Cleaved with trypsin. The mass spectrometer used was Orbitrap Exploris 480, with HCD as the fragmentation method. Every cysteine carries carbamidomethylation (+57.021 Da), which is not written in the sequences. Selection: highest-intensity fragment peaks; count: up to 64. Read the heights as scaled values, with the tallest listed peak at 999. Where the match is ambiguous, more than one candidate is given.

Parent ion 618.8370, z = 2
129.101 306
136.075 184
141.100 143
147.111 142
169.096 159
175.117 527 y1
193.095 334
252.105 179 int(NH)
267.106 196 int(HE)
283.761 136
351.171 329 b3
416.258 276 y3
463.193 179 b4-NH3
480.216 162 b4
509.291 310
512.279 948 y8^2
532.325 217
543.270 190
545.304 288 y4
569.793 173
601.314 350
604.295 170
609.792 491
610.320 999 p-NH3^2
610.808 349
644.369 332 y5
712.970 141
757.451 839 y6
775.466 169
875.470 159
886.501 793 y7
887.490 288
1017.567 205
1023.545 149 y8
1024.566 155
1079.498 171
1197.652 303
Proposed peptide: VNHELVEIQR (prob. 99%)
PTMs: none
Molecular formula: C53H89N17O17
Mass error: -2.3 ppm
Matched intensity: 54%
Order taken from the database: V1-N2, I8-Q9